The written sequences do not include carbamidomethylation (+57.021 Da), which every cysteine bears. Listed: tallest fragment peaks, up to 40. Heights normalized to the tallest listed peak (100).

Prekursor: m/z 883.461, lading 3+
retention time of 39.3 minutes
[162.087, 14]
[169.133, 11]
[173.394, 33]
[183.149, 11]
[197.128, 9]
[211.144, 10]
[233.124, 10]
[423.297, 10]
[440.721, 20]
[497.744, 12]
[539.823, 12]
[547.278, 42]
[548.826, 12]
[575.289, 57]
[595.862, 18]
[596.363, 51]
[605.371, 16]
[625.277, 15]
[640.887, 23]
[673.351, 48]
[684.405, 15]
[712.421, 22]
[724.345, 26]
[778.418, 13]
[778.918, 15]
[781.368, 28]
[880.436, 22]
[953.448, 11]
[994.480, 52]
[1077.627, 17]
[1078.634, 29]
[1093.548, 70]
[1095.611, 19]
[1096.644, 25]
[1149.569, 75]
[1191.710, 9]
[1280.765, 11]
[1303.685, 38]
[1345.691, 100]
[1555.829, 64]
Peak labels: 169.133: internal VP-CO, 183.149: internal PI-CO, 197.128: internal VP, 211.144: internal PI, 440.721: b9(2+), 497.744: b10(2+), 547.278: b11(2+), 575.289: y11(2+), 625.277: b6, 673.351: y13(2+), 724.345: b7, 778.418: y15(2+), 778.918: y15(2+) 13C, 781.368: b8, 880.436: b9, 953.448: y9, 994.480: b10, 1093.548: b11, 1149.569: y11, 1303.685: b13, 1345.691: y13, 1555.829: y15
Top hit: HIDAGMVGVNVPIPVPVAYHSFGGSK 0.90
Chemical formula: C121H186N32O33S; From protein: methylmalonate-semialdehyde dehydrogenase (CoA acylating) (bauC, A0A0D8FXH6); Protein's organism: Ferrimicrobium acidiphilum; Neutral mass: 2647.361 Da; Order not fixed by the main ion series: H1-M6, P12-I13, P14-V15, P16-V17, A18-K26

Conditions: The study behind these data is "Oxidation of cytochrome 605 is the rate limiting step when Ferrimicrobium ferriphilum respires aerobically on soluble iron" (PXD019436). In terms of species, the sample is from Ferrimicrobium acidiphilum DSM 19497. Cleavage enzyme: trypsin. Which instrument and fragmentation? Orbitrap Fusion and HCD.